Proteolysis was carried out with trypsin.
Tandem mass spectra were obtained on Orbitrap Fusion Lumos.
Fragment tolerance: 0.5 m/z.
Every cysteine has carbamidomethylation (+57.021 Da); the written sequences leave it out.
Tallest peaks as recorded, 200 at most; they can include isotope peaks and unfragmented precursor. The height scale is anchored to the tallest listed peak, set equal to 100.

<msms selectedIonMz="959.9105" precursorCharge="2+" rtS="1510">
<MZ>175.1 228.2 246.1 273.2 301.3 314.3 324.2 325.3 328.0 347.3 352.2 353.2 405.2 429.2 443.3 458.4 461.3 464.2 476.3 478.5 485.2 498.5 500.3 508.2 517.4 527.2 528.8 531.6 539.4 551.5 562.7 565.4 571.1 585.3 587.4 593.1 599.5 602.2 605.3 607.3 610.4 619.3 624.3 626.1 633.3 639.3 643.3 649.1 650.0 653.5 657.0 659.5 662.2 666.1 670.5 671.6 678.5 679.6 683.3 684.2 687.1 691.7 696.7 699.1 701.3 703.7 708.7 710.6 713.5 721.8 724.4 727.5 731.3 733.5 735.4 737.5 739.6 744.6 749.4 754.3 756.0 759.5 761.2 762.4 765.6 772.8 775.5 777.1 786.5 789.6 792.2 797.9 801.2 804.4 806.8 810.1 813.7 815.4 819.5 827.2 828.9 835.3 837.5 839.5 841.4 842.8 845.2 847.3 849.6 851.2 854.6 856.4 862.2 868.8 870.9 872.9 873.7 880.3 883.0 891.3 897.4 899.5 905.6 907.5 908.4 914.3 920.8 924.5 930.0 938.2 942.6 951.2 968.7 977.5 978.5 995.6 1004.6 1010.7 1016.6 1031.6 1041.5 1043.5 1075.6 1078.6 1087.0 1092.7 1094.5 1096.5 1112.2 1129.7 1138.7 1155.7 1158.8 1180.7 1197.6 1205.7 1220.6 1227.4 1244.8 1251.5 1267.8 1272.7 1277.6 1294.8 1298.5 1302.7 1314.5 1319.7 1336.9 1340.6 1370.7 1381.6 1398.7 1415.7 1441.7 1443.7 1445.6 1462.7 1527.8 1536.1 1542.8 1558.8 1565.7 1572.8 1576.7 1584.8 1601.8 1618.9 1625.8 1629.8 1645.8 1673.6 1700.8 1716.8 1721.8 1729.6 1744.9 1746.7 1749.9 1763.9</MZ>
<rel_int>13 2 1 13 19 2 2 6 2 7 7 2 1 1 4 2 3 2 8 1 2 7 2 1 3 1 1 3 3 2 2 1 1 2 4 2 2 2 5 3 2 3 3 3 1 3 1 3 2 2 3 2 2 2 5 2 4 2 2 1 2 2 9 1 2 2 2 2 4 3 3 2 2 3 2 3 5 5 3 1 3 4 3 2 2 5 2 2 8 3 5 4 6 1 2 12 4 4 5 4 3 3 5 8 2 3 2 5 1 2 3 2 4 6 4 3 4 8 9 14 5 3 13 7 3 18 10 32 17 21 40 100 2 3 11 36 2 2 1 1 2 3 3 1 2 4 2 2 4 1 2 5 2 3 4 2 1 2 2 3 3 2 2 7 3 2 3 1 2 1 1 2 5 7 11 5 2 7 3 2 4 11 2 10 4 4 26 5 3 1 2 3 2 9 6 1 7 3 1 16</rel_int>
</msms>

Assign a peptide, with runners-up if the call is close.
#1 HYCFNSDAYREETAR (very high)

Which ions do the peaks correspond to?
175.1 = y1 +R, 347.3 = y3 +TA, 476.3 = y4 +E, 605.3 = y5 +E, 924.5 = y7 +YR, 995.6 = y8 +A, 1197.6 = y10 +SD, 1618.9 = y13 +CFN, 810.1 = y13^2, 891.3 = y14^2 +Y, 301.3 = b2 +HY, 461.3 = b3 +C, 1314.5 = b10, 1443.7 = b11 +E, 1572.8 = b12 +E, 1673.6 = b13 +T, 1744.9 = b14 +A, 587.4 = y5-18, 744.6 = y6-17, 1092.7 = y9-18, 1180.7 = y10-17, 1294.8 = y11-17, 1441.7 = y12-17, 1601.8 = y13-17, 1763.9 = y14-18, 443.3 = b3-18, 273.2 = a2, 1716.8 = a14, 978.5 = b8-17 or y8-17, 951.2 = precursor-18^2